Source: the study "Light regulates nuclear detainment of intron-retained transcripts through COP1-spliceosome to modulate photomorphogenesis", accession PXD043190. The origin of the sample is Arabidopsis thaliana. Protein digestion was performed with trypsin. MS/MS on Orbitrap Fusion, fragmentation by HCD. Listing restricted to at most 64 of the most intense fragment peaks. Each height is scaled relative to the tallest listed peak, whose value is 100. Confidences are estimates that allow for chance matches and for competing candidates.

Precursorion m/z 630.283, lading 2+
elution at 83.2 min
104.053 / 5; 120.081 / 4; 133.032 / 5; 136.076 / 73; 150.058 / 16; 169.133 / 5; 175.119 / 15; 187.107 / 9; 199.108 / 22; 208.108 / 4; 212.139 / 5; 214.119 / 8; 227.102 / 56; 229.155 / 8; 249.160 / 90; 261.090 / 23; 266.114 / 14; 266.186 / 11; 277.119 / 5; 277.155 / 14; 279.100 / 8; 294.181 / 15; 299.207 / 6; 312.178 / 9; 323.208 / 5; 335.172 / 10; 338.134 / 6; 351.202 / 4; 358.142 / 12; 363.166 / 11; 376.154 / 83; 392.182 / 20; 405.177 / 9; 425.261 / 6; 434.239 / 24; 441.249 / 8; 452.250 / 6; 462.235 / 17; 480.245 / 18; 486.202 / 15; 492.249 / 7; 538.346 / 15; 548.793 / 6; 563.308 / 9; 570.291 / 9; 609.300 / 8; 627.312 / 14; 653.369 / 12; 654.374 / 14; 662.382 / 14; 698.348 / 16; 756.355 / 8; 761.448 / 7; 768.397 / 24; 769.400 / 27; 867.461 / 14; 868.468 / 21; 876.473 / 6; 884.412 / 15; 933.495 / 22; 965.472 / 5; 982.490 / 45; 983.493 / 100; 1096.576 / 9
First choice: EGPPVFEQPEM
Confidence: near certain, 99%
Competing matches: nothing close
Mods: none
Formula: C56H82N12O19S
Calculated mass: 1258.5540 Da
Matched intensity: 30%
Backbone bonds with an ion: 6 of 10
Precursor neutral mass: 1258.551 Da
Order not fixed by the main ion series: E1-V5
Ions assigned: 104.053 is Imm-M; 120.081 is Imm-F; 150.058 is y1; 261.090 is y2-H2O; 266.114 is b3-H2O; 279.100 is y2; 294.181 is PPV internal; 351.202 is GPPV internal; 358.142 is y3-H2O; 363.166 is b4-H2O; 376.154 is y3; 405.177 is FEQ internal; 441.249 is PPVF internal; 452.250 is a5; 462.235 is b5-H2O; 480.245 is b5; 486.202 is y4-H2O; 570.291 is PPVFE internal; 609.300 is b6-H2O; 627.312 is b6; 698.348 is PPVFEQ internal; 756.355 is b7; 884.412 is b8